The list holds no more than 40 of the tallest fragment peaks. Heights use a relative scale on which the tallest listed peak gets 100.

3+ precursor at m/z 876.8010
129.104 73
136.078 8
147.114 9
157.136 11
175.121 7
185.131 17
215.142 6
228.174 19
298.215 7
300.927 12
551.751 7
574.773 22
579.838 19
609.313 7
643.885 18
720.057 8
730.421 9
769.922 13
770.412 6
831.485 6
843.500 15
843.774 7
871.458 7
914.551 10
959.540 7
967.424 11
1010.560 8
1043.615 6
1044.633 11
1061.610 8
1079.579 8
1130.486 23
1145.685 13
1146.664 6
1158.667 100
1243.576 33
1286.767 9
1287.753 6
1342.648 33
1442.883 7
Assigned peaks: 175.121 (y1 +R), 730.421 (y6), 843.500 (y7 +I), 914.551 (y8 +A), 1061.610 (y9 +F), 1158.667 (y10 +P), 579.838 (y10++), 1286.767 (y11 +K), 643.885 (y11++), 831.485 (y14++ +YIV), 1010.560 (y18++), 609.313 (b6), 967.424 (b10), 1130.486 (b11 +Y), 1243.576 (b12 +I), 1342.648 (b13 +V), 1043.615 (y9-H2O), 157.136 (int AI-CO), 185.131 (int AI), 228.174 (int VK), 298.215 (int LLA), 136.078 (immonium Y)
What it could be:
1) VSGLDHGADDYIVKPFAIEELLAR (good, 90%)
Modified residues: none; Calculated monoisotopic mass: 2627.3595 Da; Backbone bonds with an ion: 11 of 23; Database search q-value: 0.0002; Observed mass: 2627.381 Da; Order taken from the database: V1-H6, G7-D10, E19-A23

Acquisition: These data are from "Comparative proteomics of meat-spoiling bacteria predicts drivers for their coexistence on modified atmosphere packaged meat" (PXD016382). Sample details: material: bacterial cells; medium: meat simulation medium; time: exponential growth phase. Proteolytic enzyme: trypsin. The mass spectrometer used was Q Exactive HF-X, with HCD as the fragmentation method.